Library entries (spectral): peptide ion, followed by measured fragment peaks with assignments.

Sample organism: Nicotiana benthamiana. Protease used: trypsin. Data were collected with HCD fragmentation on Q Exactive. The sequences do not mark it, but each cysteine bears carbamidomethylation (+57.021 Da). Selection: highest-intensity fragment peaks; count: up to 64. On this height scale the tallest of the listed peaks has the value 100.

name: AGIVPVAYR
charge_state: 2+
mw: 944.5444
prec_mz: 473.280
mass_to_charge: [159.0904, 159.1115, 169.1330, 171.1125, 175.1185, 185.1642, 197.1277, 213.1592, 214.1539, 226.1167, 242.1490, 268.1643, 270.1800, 274.1376, 288.1353, 296.1956, 303.1729, 313.2223, 321.1538, 322.6629, 341.2182, 352.7073, 389.1840, 392.1906, 403.2328, 409.2174, 422.2408, 508.2860, 536.2870, 575.2615, 587.3291, 588.3134, 589.3091, 605.3387, 682.4184, 704.4064, 746.4195, 761.3931, 817.4869, 874.5047]
ab: [1, 1, 4, 3, 6, 5, 5, 2, 5, 1, 36, 3, 2, 1, 1, 1, 14, 6, 1, 2, 2, 1, 3, 2, 1, 5, 1, 5, 2, 4, 1, 5, 2, 100, 2, 15, 2, 1, 1, 2]
annotation: [null, null, "int. VP-28", "int. GI", "y1", "int. IV-28", "int. VP", "int. IV", "a3", null, "b3", "int. PVA", "int. GIV", null, null, "int. VPV", "y5(2+)", "a4", "y2-17", null, "b4", "y6(2+)", null, "y3-17", null, "y3", null, "y4", null, null, null, "y5-17", null, "y5", null, "y6", null, null, "y7", "y8"]
Confidence in the match: 0.99

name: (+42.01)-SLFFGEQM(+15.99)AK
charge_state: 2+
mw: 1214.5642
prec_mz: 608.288
mass_to_charge: [159.0908, 173.1275, 175.1192, 183.1484, 185.1646, 186.0874, 187.1081, 187.1434, 189.0854, 191.1180, 197.1281, 201.1227, 204.1344, 205.0964, 213.0866, 215.1379, 225.0422, 225.1228, 226.1231, 228.1339, 233.1633, 237.1227, 239.0943, 240.0959, 243.1332, 258.1448, 261.1599, 267.1480, 295.1419, 301.1883, 303.1748, 337.1893, 338.4996, 362.2059, 365.1848, 383.1548, 390.1996, 391.2095, 412.2183, 413.6919, 429.2432, 473.2827, 478.2785, 478.7897, 491.2291, 519.2190, 539.2883, 551.7928, 552.2875, 573.3691, 615.3081, 620.3535, 622.2882, 679.3068, 743.4780, 762.3763, 773.4036, 826.3762, 858.5067, 909.4485, 955.5545, 973.4446, 983.4586, 1006.5035]
ab: [22, 10, 30, 8, 8, 6, 8, 8, 7, 7, 11, 21, 7, 6, 7, 11, 14, 100, 7, 7, 36, 6, 8, 9, 59, 6, 12, 19, 6, 8, 7, 10, 6, 9, 16, 9, 30, 9, 10, 8, 8, 14, 11, 8, 11, 33, 10, 14, 8, 9, 43, 8, 12, 98, 16, 64, 6, 78, 15, 16, 38, 25, 11, 7]
annotation: [null, null, null, null, null, null, null, null, null, null, null, "y2-17", null, "int. FG", null, "a2", null, "b2-18", null, null, "int. LF-28", null, null, null, "b2", null, "int. LF", "int. FF-28", "int. FF", "y3-64", null, null, null, "a3", "y3", null, "b3", null, null, "y7(2+)", "y4-64", null, null, null, null, null, null, null, null, null, "y6-64", null, "y5", "y6", null, "y7-64", null, "y7", null, "y8-64", null, "y8", null, null]
Confidence in the match: 0.98